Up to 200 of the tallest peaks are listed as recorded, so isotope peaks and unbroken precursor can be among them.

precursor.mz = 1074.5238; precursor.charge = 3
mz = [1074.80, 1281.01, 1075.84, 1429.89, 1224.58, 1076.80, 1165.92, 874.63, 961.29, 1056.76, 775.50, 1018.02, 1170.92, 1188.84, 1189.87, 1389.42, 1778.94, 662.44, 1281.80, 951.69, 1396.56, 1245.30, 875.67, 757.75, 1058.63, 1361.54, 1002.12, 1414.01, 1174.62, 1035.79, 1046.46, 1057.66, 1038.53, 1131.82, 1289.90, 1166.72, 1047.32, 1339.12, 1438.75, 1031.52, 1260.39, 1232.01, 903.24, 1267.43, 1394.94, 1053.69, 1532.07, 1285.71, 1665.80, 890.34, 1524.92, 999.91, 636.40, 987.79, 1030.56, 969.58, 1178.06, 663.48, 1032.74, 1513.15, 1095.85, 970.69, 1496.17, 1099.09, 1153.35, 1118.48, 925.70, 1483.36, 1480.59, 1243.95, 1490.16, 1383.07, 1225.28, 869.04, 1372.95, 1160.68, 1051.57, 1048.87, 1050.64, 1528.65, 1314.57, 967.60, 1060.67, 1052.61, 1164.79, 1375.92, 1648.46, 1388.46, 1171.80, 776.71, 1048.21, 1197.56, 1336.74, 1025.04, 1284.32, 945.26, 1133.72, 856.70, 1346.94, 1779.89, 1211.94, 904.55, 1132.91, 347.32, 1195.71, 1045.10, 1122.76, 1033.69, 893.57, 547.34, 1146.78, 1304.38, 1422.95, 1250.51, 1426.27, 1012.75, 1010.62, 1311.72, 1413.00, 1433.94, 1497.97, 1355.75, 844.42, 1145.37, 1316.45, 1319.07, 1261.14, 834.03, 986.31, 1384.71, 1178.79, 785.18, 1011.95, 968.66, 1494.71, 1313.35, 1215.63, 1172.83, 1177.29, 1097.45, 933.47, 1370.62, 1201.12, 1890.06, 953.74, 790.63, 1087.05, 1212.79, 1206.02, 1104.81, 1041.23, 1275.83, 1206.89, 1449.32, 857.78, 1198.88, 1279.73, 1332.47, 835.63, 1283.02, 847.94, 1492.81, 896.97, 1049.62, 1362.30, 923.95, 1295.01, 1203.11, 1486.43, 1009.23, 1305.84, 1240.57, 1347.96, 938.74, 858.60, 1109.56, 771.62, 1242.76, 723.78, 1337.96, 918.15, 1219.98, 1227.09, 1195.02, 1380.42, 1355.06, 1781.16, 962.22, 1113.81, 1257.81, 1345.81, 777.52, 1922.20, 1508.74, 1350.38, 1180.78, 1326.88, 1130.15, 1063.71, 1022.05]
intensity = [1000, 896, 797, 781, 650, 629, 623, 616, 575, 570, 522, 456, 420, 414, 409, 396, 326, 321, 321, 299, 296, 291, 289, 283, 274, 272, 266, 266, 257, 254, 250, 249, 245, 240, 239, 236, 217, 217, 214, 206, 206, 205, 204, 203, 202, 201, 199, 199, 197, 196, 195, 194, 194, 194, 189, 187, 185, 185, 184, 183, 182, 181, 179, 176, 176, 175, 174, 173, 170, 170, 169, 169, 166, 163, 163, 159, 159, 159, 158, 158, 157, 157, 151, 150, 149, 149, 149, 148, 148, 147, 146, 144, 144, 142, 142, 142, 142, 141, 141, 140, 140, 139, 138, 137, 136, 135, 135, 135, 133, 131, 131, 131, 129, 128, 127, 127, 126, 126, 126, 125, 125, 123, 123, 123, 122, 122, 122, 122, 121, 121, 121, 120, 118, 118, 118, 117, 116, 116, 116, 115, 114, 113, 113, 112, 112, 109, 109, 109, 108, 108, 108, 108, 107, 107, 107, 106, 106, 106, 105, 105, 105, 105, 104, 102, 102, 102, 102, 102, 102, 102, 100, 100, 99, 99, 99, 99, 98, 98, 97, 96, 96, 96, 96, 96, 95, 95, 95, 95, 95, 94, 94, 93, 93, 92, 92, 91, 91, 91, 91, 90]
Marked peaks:
m/z 347.32: y3
m/z 547.34: y5
m/z 662.44: y6
m/z 775.50: y7
m/z 874.63: y8
m/z 1131.82: y11
m/z 1188.84: y12
m/z 1372.95: y14
m/z 1350.38: y26^2
m/z 636.40: b5
m/z 969.58: b8
m/z 1665.80: b14
m/z 1778.94: b15
m/z 925.70: b16^2
m/z 961.29: b17^2
m/z 1224.58: b23^2
m/z 1281.01: b24^2
m/z 1050.64: b9-18
m/z 1165.92: b22-18^2
m/z 875.67: y8 13C
m/z 1132.91: y11 13C
m/z 1779.89: b15 13C
Hits:
  EDYDIFSVVEM(+15.99)SYAIAALGGSIVIDTVDGR: 90%
Molecular formula: C142H221N33O50S; Mass error: +0.3 ppm; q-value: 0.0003; Protein: Chaperone protein DnaJ (dnaJ, A0A1M5Z966); Residues: 271-300; Precursor neutral mass: 3220.550 Da

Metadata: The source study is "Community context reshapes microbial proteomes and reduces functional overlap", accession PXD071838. The sample was digested using trypsin. Spectra were acquired by CID fragmentation. The fragment scans are low resolution (about ±0.5 m/z).